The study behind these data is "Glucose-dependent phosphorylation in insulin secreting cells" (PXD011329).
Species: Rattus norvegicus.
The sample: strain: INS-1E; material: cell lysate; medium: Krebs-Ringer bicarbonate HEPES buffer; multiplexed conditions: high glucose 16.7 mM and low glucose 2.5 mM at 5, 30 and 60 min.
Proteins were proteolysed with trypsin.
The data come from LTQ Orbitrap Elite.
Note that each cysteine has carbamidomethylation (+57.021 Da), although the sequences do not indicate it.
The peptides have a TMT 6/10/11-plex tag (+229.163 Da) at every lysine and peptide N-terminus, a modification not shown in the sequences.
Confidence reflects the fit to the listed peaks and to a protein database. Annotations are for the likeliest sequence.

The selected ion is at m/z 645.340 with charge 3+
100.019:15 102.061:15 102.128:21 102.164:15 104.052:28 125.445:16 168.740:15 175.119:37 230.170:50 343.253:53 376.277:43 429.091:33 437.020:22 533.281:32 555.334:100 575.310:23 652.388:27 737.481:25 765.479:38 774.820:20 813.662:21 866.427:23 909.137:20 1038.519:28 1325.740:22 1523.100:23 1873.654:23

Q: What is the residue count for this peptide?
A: Residues: 15.

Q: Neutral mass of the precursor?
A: That works out to 1932.998 Da: (m/z − 1.00728) × 3.

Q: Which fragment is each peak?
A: 175.119 = y1; 866.427 = y7; 1038.519 = y9; 343.253 = b1; 555.334 = b3; 652.388 = b4; 765.479 = b5; 737.481 = a5; 104.052 = immonium M; 230.170 = intact tag

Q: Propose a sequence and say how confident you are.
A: IPDPLMATGNEMFIR
Reliability: high, 99%

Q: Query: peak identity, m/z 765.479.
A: m/z 765.479 represents b5, namely the first 5 residues (IPDPL), charge 1+.